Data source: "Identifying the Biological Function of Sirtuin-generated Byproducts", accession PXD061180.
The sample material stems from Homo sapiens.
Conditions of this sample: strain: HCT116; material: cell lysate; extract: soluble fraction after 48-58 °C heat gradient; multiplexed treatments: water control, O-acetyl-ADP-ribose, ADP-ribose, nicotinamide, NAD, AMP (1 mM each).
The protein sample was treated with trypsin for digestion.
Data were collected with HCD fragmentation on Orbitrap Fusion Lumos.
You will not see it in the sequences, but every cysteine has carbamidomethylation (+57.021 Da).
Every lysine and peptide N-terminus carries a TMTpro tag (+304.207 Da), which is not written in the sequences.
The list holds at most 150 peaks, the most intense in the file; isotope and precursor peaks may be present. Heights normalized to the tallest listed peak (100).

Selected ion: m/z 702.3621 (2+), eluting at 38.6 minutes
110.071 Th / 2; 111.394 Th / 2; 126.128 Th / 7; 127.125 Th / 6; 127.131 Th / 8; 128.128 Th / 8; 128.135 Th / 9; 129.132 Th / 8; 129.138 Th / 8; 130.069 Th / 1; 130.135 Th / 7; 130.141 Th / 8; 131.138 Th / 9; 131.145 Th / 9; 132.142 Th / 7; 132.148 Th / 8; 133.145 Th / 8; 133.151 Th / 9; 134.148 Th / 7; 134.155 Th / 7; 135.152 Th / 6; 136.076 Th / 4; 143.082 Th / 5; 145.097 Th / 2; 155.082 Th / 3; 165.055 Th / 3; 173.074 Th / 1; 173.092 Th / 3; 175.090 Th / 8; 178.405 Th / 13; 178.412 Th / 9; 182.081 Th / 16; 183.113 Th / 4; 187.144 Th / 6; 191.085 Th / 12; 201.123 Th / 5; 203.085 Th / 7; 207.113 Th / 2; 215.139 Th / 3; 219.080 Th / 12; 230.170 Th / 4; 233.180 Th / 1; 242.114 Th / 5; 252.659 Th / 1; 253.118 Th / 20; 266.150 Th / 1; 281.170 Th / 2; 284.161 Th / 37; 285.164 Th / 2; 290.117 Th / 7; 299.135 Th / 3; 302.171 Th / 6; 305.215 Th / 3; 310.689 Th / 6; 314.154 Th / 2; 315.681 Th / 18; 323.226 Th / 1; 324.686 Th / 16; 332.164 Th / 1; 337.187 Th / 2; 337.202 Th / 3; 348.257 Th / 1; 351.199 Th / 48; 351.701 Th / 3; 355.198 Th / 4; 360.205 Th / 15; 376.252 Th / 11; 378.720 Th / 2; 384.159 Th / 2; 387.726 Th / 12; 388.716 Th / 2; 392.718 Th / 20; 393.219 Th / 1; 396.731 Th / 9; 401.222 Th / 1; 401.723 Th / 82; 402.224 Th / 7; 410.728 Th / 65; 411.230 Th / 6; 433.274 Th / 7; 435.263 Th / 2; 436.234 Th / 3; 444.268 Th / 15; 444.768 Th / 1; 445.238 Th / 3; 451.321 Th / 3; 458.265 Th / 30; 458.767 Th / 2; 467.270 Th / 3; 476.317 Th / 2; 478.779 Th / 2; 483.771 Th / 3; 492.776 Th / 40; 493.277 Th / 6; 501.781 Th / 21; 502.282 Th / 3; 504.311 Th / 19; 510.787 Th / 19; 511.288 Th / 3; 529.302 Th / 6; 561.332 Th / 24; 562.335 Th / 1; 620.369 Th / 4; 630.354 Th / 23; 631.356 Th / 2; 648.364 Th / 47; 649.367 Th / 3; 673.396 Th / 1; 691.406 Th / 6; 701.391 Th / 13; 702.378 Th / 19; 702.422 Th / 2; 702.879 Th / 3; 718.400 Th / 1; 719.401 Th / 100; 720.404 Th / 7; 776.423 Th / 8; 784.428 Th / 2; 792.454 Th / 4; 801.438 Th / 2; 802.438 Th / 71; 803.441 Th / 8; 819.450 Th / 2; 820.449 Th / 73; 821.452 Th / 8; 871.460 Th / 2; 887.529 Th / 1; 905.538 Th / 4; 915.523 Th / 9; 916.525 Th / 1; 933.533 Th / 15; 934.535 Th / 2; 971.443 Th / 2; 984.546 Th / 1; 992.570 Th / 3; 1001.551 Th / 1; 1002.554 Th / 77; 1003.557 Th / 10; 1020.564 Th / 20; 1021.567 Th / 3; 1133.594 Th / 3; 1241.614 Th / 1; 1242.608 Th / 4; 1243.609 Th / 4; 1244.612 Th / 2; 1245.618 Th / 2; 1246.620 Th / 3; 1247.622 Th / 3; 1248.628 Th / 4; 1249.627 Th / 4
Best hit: AGAGSATLSMAY
Certainty: 0.99
Theoretical neutral mass: 1402.7087 Da; Mass error: +0.7 ppm; Matched intensity: 58%; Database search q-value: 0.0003; Protein's organism: Homo sapiens; Peptide ends: one end was not made by the enzyme; Order taken from the database: none
Assigned peaks: 719.401 = b6+ | 1002.554 = b9-H2O+ | 820.449 = b7+ | 802.438 = b7-H2O+ | 648.364 = b5+ | 284.161 = int(TLS-H2O) | 561.332 = b4+ | 630.354 = b5-H2O+ | 253.118 = y2+ | 1020.564 = b9+ | 504.311 = b3+ | 182.081 = y1+ | 933.533 = b8+ | 191.085 = int(SM-CO) | 219.080 = int(SM) | 376.252 = b1+ | 1003.557 = b9-H2O+ M+1 | 131.138 = reporter ion | 133.151 = reporter ion | 131.145 = reporter ion | 915.523 = b8-H2O+ | 128.135 = reporter ion | 129.132 = reporter ion | 129.138 = reporter ion | 128.128 = reporter ion | 127.131 = reporter ion | 130.141 = reporter ion | 175.090 = int(MA-CO) | 132.148 = reporter ion | 133.145 = reporter ion | 821.452 = b7+ M+1 | 803.441 = b7-H2O+ M+1 | 130.135 = reporter ion | 126.128 = reporter ion | 433.274 = b2+ | 134.155 = reporter ion | 132.142 = reporter ion | 290.117 = int(SMA) | 134.148 = reporter ion | 720.404 = b6+ M+1 | 203.085 = int(MA) | 691.406 = a6+ | 187.144 = int(TL-CO) | 127.125 = reporter ion | 135.152 = reporter ion | 302.171 = int(TLS) | 201.123 = int(LS) | 792.454 = a7+ | 136.076 = imm. Y | 905.538 = a8+ | 183.113 = int(LS-H2O) | 620.369 = a5+ | 215.139 = int(TL) | 1021.567 = b9+ M+1 | 155.082 = int(AT-H2O) | 305.215 = whole tag | 649.367 = b5+ M+1 | 1133.594 = b10-H2O+ | 992.570 = a9+ | 173.092 = int(AT) | 314.154 = int(LSM-H2O) | 384.159 = y3+ | 971.443 = y10+ | 631.356 = b5-H2O+ M+1 | 285.164 = int(TLS-H2O) M+1 | 145.097 = int(AT-CO) | 476.317 = a3+ | 934.535 = b8+ M+1 | 562.335 = b4+ M+1 | 348.257 = a1+ | 332.164 = int(LSM) | 916.525 = b8-H2O+ M+1